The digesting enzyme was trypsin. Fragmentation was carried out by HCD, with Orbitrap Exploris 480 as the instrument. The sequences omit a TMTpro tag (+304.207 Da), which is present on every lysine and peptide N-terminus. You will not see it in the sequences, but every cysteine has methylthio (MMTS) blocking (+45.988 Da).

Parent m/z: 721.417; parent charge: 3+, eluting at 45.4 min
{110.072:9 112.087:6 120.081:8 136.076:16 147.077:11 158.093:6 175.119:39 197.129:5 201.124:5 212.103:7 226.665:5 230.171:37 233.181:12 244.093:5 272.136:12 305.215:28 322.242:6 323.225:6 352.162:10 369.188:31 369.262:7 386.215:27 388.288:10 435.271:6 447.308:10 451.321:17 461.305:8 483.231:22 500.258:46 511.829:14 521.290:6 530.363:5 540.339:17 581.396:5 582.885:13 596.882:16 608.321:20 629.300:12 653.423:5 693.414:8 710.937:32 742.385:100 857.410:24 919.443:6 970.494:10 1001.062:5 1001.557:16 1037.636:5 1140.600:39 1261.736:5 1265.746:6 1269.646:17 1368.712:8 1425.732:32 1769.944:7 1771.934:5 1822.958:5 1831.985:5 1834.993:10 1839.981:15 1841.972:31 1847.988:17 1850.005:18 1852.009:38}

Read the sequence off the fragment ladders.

The precursor ion at m/z 721.417 carries charge 3+, so its neutral mass is 2161.229 Da.

The y ladder begins at 19.018 (water plus a proton) and is read from the C-terminus:
y1 175.119: +156.101 = R
y3 386.215: +211.096 = a gap, perhaps N + P
y4 500.258: +114.043 = N
y5 629.300: +129.042 = E
y6 742.385: +113.085 = L/I
y7 857.410: +115.025 = D
y8 970.494: +113.084 = L/I
y10 1140.600: +170.106 = a gap, perhaps A + V, or G + L/I
y11 1269.646: +129.046 = E
y12 1368.712: +99.066 = V
y13 1425.732: +57.020 = G
Going from the last y ion to the whole peptide (MH+): 736.50 = K(+304.21) with the terminal +304.21

Result: KGVE(170.106 Da)LDLEN(211.096 Da)R, incomplete where a mass is shown. Leu and Ile weigh the same, so both are written L.

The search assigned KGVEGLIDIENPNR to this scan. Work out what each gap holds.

170.106 Da is GL, whose residues add up to 170.106.
211.096 Da is PN, whose residues add up to 211.096.
Its calculated mass is 2161.235 Da, and the precursor gives 2161.229.

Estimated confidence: very strong, 99%
Fragment ions:
y6 742.385
y4 500.258
y1 175.119
y10 1140.600
b8(2+) 710.937
y13 1425.732
y3-NH3 369.188
intact tag 305.215
y3 386.215
y7 857.410
y4-NH3 483.231
y11 1269.646
b5(2+) 540.339
b6(2+) 596.882
b4(2+) 511.829
y2-NH3 272.136
y5 629.300
y8 970.494
b3(2+) 447.308
y12 1368.712
internal-NP 212.103
b1(2+) 369.262
y1-NH3 158.093
imm. R-NH3 112.087
internal-EN 244.093
b7(2+) 653.423